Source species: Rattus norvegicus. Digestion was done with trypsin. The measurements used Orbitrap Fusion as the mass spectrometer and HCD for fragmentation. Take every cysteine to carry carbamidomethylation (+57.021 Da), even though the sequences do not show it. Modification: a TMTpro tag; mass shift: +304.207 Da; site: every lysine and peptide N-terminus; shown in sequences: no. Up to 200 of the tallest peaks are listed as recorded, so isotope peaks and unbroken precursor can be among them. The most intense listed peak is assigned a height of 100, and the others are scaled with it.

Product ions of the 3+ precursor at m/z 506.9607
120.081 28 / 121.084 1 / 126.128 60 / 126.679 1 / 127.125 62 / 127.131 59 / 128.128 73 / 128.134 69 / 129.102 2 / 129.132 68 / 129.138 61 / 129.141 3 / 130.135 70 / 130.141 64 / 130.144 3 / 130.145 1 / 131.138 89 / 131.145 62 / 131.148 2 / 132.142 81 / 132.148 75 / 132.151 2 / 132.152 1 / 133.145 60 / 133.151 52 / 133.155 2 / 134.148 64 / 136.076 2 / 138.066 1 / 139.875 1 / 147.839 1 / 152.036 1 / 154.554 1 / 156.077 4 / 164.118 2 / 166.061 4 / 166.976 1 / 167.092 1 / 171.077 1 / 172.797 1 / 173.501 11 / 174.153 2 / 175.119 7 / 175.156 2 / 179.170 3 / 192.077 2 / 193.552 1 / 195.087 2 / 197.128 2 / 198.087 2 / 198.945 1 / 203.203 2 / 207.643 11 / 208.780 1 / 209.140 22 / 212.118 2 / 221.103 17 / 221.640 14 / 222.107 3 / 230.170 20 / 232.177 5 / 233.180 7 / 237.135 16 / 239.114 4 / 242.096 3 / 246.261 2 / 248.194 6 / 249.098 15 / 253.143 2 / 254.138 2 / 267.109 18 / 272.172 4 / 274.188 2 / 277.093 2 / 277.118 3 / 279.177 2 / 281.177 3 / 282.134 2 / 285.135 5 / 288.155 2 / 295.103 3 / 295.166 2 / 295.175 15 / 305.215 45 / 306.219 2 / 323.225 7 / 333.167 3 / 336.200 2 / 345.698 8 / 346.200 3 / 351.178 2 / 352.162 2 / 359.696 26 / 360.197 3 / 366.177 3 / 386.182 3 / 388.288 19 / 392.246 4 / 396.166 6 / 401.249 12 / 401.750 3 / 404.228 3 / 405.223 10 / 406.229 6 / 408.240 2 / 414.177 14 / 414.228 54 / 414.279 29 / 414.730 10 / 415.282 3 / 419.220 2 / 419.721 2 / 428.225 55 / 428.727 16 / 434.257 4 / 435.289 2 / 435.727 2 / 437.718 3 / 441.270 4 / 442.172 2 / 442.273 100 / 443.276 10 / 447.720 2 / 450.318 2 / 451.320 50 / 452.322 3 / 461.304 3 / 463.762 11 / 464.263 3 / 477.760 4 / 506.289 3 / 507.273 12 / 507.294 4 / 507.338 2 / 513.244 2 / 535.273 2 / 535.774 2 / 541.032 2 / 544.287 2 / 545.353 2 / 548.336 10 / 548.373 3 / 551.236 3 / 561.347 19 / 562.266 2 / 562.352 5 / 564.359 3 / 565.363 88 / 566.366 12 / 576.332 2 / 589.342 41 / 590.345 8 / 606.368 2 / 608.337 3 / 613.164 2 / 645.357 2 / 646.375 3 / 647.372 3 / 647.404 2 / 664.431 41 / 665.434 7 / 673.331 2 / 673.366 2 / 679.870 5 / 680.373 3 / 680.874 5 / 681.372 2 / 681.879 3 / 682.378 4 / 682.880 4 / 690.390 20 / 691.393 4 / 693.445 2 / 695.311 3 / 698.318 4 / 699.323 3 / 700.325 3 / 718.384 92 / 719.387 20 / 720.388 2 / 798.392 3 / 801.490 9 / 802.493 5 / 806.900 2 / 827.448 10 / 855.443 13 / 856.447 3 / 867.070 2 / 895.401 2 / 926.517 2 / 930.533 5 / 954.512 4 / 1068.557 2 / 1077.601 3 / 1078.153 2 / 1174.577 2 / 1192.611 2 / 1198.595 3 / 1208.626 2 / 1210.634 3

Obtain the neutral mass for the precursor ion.
In daltons, 1517.860, from (m/z − 1.00728) × 3.

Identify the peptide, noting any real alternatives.
HFEHVNK [very strong, 99%]

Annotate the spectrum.
442.273 b1+
718.384 b3+
131.138 reporter
565.363 y2+
132.142 reporter
132.148 reporter
128.128 reporter
130.135 reporter
128.134 reporter
129.132 reporter
130.141 reporter
134.148 reporter
131.145 reporter
127.125 reporter
129.138 reporter
126.128 reporter
133.145 reporter
127.131 reporter
428.225 b4++
133.151 reporter
451.320 y1+
305.215 tag ion
589.342 b2+
664.431 y3+
414.279 a1+
120.081 F immonium
359.696 b3++
209.140 internal HV-CO
719.387 b3+ 13C
690.390 a3+
561.347 a2+
267.109 internal EH
428.727 b4++ 13C
237.135 internal HV
249.098 internal EH-H2O
295.175 b2++
221.640 b1++
414.177 internal FEH
855.443 b4+
566.366 y2+ 13C
401.249 y4++
548.336 y2-NH3+
443.276 b1+ 13C
827.448 a4+
801.490 y4+
590.345 b2+ 13C
665.434 y3+ 13C
396.166 internal FEH-H2O
562.352 a2+ 13C
930.533 y5+
802.493 y4+ 13C
691.393 a3+ 13C
954.512 b5+
477.760 b5++
239.114 internal EH-CO
366.177 internal EHV
277.118 internal FE
360.197 b3++ 13C
401.750 y4++ 13C
452.322 y1+ 13C
1077.601 y6+
415.282 a1+ 13C
130.144 reporter
129.141 reporter
856.447 b4+ 13C
513.244 internal FEHV
647.404 y3-NH3+
132.151 reporter
351.178 internal HVN
419.220 b4-H2O++
926.517 a5+
1068.557 b6+
133.155 reporter
720.388 b3+ 13C2
131.148 reporter
419.721 b4-H2O++ 13C
306.219 tag ion 13C
130.145 reporter
132.152 reporter
121.084 F immonium 13C

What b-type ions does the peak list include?
b1, b2, b3, b4, b5 and b6.

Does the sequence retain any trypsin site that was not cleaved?
Missed sites: 0.